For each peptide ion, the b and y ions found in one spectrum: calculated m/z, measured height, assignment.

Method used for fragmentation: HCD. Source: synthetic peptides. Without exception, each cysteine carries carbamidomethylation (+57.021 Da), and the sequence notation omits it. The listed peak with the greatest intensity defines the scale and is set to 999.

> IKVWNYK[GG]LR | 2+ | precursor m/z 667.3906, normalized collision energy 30
175.119 (rel. 80) (y1+)
242.186 (rel. 340) (b2+)
288.203 (rel. 40) (y2+)
341.255 (rel. 230) (b3+)
497.267 (rel. 20) (y6++)
530.341 (rel. 80) (y3+)
546.801 (rel. 40) (y7++)
610.849 (rel. 420) (y8++)
693.404 (rel. 160) (y4+)
807.447 (rel. 390) (y5+)
993.526 (rel. 969) (y6+)
1092.595 (rel. 999) (y7+)
1220.690 (rel. 30) (y8+)

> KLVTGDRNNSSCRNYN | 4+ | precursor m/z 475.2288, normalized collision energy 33
133.061 (rel. 827) (y1+)
242.186 (rel. 161) (b2+)
296.124 (rel. 86) (y2+)
333.517 (rel. 43) (b9+++)
341.255 (rel. 215) (b3+)
362.528 (rel. 75) (b10+++)
442.302 (rel. 32) (b4+)
442.751 (rel. 268) (b8++)
496.916 (rel. 86) (b13+++)
499.773 (rel. 999) (b9++)
534.930 (rel. 569) (b14+++)
543.289 (rel. 225) (b10++)
566.268 (rel. 204) (y4+)
586.805 (rel. 43) (b11++)
589.285 (rel. 215) (b15+++)
726.299 (rel. 398) (y5+)
801.892 (rel. 75) (b14++)
813.331 (rel. 204) (y6+)

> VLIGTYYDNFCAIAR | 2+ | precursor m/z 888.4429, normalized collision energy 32
175.119 (rel. 180) (y1+)
213.160 (rel. 999) (b2+)
246.156 (rel. 260) (y2+)
326.244 (rel. 50) (b3+)
359.240 (rel. 100) (y3+)
383.265 (rel. 60) (b4+)
430.277 (rel. 140) (y4+)
484.313 (rel. 30) (b5+)
565.258 (rel. 20) (y9++)
590.308 (rel. 220) (y5+)
646.790 (rel. 10) (y10++)
737.376 (rel. 160) (y6+)
782.367 (rel. 20) (y13++)
851.419 (rel. 480) (y7+)
966.446 (rel. 500) (y8+)
1129.510 (rel. 729) (y9+)
1292.573 (rel. 440) (y10+)
1393.620 (rel. 180) (y11+)
1450.642 (rel. 579) (y12+)
1563.726 (rel. 150) (y13+)

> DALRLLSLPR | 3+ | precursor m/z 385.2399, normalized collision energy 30
175.119 (rel. 130) (y1+)
187.071 (rel. 80) (b2+)
228.632 (rel. 40) (b4++)
272.172 (rel. 370) (y2+)
385.256 (rel. 250) (y3+)
427.782 (rel. 110) (y7++)
456.257 (rel. 220) (b4+)
472.288 (rel. 649) (y4+)
484.324 (rel. 999) (y8++)
519.843 (rel. 180) (y9++)
569.341 (rel. 170) (b5+)
585.372 (rel. 100) (y5+)
682.425 (rel. 30) (b6+)
698.456 (rel. 60) (y6+)
769.457 (rel. 40) (b7+)

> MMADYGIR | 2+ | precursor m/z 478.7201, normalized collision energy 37
175.119 (rel. 290) (y1+)
263.088 (rel. 120) (b2+)
288.203 (rel. 20) (y2+)
334.125 (rel. 20) (b3+)
345.224 (rel. 80) (y3+)
508.288 (rel. 999) (y4+)
623.315 (rel. 180) (y5+)
694.352 (rel. 639) (y6+)
825.392 (rel. 340) (y7+)